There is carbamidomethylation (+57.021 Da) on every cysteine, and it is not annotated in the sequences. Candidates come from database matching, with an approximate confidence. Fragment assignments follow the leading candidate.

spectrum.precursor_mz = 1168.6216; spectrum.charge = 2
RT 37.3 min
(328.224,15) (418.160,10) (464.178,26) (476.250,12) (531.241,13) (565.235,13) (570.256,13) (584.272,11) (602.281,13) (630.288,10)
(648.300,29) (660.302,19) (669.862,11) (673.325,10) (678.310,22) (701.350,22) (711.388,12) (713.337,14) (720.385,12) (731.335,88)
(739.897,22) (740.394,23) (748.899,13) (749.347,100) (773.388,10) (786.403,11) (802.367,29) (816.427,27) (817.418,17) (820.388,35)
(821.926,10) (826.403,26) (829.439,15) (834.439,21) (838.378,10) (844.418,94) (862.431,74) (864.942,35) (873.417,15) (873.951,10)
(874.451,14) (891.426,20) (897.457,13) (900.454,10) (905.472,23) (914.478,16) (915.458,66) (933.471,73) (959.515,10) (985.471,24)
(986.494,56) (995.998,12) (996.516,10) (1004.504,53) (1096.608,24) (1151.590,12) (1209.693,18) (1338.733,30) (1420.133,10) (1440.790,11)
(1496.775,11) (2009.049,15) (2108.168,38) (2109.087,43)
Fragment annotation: 328.224 y3; 570.256 b7-H2O; 669.862 b14^2+; 701.350 b8; 711.388 b15-H2O^2+; 720.385 b15^2+; 739.897 b16-H2O^2+; 740.394 b16-NH3^2+; 748.899 b16^2+; 821.926 b17-NH3^2+; 829.439 b9; 864.942 b18-H2O^2+; 873.951 b18^2+; 874.451 b18^2+ isotope; 897.457 y8; 914.478 b19-H2O^2+; 995.998 b20-H2O^2+; 996.516 b20-NH3^2+; 1096.608 b12; 1209.693 b13; 1338.733 b14; 1496.775 b16; 2009.049 b20
Hits:
1) GDTVSGALKPAVLETGYSVYVPL, high, 85%
Precursor error: -1.1 ppm | Bonds covered: 9 of 22 | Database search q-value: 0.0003 | Organism: Myxococcus xanthus | Measured neutral mass: 2335.229 Da | Termini: one end was not made by the enzyme

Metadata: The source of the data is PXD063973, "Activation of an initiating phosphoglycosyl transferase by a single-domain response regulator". Species: Myxococcus xanthus DK 1622. Conditions of this sample: strain: DK1622 background; material: cells. Protease used: trypsin. The spectra come from Orbitrap Exploris 480, and fragmentation was by HCD.